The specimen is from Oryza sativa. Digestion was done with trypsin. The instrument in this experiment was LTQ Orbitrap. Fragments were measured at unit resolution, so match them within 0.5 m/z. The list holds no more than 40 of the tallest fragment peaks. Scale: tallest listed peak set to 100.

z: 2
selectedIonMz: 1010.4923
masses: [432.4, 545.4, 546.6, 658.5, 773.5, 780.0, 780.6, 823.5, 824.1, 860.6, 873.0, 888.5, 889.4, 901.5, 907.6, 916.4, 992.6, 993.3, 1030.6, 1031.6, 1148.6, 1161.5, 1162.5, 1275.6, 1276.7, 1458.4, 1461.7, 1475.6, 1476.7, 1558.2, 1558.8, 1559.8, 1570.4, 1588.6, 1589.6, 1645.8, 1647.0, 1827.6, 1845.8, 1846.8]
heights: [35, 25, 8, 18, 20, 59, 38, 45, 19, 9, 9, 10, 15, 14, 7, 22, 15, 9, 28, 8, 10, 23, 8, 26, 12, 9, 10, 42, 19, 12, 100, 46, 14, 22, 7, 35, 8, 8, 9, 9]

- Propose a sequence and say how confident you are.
  TSSVSPWNMEQDIISAVR (prob. 99%)

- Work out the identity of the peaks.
  432.4 is y4 | 545.4 is y5 | 546.6 is y5 isotope | 658.5 is y6 | 773.5 is y7 | 780.0 is y13++ | 823.5 is y14++ | 873.0 is y15++ | 901.5 is y8 | 907.6 is y16-H2O++ | 916.4 is y16++ | 1030.6 is y9 | 1031.6 is y9 isotope | 1161.5 is y10 | 1162.5 is y10 isotope | 1275.6 is y11 | 1276.7 is y11 isotope | 1461.7 is y12 | 1475.6 is b13 | 1476.7 is b13 isotope | 1558.8 is y13 | 1559.8 is y13 isotope | 1588.6 is b14 | 1589.6 is b14 isotope | 1645.8 is y14 | 1647.0 is y14 isotope | 1845.8 is b17 | 1846.8 is b17 isotope